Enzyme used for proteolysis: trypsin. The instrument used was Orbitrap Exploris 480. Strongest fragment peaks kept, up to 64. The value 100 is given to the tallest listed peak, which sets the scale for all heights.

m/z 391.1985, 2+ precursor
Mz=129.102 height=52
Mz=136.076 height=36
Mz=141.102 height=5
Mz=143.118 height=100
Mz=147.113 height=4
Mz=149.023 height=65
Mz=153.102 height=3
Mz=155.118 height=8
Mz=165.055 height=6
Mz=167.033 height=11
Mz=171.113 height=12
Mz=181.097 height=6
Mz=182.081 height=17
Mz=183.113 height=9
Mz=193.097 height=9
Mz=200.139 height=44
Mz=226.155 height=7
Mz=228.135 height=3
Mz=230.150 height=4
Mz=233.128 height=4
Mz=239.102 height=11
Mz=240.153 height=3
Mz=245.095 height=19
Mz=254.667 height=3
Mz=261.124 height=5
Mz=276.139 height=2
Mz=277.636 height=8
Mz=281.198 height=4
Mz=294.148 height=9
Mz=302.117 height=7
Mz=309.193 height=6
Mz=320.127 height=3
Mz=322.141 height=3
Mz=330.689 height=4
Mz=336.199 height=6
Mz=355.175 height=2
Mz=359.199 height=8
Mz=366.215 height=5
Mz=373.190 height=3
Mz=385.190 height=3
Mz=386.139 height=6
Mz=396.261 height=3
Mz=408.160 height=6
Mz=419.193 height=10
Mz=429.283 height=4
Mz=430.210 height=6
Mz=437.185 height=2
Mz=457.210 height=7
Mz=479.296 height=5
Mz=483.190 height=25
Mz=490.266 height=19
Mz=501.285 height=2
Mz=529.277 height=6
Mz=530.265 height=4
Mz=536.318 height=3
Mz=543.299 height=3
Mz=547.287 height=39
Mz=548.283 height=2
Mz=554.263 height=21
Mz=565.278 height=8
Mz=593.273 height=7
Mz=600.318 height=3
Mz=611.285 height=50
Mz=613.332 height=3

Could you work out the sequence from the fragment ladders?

Neutral mass 780.382 Da (precursor m/z 391.1985, 2+).

The y series goes from the C-terminus, and its starting value is water plus a proton (19.018):
y1 182.081: +163.063 = Y
y2 239.102: +57.021 = G
y3 386.139: +147.037 = M(+15.99)
y4 483.190: +97.051 = P
y5 611.285: +128.095 = K
Delta mass, final y ion to intact peptide (MH+): 170.10 = a gap that may be A + V, or G + L/I (this step gives no order)

b ions: N-terminus first, starting mass one proton (1.007):
b2 171.113: +170.106 = a gap that may be A + V, or G + L/I (this step gives no order)
b4 396.261: +225.148 = a gap that may be K + P (this step gives no order)
b5 543.299: +147.038 = M(+15.99)
b6 600.318: +57.019 = G
From the last b ion to the whole peptide (MH+, less water): 163.06 = Y

Together the steps give <170.106>KPM(+15.99)GY, with each open stretch written as its mass.

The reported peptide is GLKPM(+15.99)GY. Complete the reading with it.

- GL: calculated 170.106, observed 170.106
Whole peptide: calculated 780.384 Da, measured 780.382.

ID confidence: very high, 99%
Marked peaks: a2 (143.118) | y5 (611.285) | y5-CH4SO (547.287) | imm(Y) (136.076) | y4 (483.190) | y1 (182.081) | b2 (171.113) | y2 (239.102) | y4-CH4SO (419.193) | precursor-CH4SO 2+ (359.199) | int PM(+15.99)G (302.117) | y3 (386.139) | int KPM(+15.99)G (430.210) | b5-CH4SO (479.296) | b3-H2O (281.198) | b6-CH4SO (536.318) | b6 (600.318) | y3-CH4SO (322.141) | b2-H2O (153.102) | int KPM(+15.99) (373.190) | b5 (543.299) | b4 (396.261)